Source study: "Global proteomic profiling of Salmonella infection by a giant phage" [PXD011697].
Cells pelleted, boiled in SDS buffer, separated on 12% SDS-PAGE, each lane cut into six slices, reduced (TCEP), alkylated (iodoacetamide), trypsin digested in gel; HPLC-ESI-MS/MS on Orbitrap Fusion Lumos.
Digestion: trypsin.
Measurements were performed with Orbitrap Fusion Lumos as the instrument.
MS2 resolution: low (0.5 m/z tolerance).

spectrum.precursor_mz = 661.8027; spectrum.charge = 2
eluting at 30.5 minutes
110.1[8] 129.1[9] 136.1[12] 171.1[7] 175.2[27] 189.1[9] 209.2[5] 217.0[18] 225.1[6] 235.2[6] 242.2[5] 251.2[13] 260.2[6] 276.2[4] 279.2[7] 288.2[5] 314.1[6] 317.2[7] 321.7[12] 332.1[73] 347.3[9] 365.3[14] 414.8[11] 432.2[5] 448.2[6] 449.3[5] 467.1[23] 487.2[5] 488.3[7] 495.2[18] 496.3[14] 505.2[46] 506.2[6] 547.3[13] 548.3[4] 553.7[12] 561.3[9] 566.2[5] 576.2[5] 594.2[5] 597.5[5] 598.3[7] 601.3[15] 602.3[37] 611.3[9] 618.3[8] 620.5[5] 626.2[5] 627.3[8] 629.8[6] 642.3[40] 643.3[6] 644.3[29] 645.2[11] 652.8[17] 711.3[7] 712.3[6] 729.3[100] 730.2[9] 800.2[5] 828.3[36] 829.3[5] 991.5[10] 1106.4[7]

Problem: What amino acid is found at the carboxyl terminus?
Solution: Arginine (R)

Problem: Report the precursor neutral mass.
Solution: 1321.591 Da = 2 × (m/z − 1.00728).

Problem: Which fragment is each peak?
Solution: [(175.2, "y1"), (276.2, "y2"), (347.3, "y3"), (448.2, "y4"), (505.2, "y5"), (642.3, "y6"), (321.7, "y6(2+)"), (729.3, "y7"), (365.3, "y7(2+)"), (828.3, "y8"), (414.8, "y8(2+)"), (991.5, "y9"), (1106.4, "y10"), (553.7, "y10(2+)"), (611.3, "y11(2+)"), (217.0, "b2"), (332.1, "b3"), (495.2, "b4"), (594.2, "b5"), (488.3, "y5-NH3"), (711.3, "y7-H2O"), (602.3, "y11-H2O(2+)"), (314.1, "b3-H2O"), (576.2, "b5-H2O"), (800.2, "b7-H2O"), (189.1, "a2"), (467.1, "a4"), (566.2, "a5"), (652.8, "precursor-H2O(2+)"), (110.1, "immonium H"), (136.1, "immonium Y"), (506.2, "y5 isotope"), (643.3, "y6 isotope"), (730.2, "y7 isotope"), (829.3, "y8 isotope")]

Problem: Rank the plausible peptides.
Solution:
* TDDYVSHGTATR	99%

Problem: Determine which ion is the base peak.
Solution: The ion y7 gives the peak at m/z 729.3; it corresponds to the last 7 residues (SHGTATR), charge 1+.

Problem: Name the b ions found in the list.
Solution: b2, b3, b4 and b5.

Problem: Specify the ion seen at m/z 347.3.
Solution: The peak at m/z 347.3 is y3: the last 3 residues (ATR), charge 1+.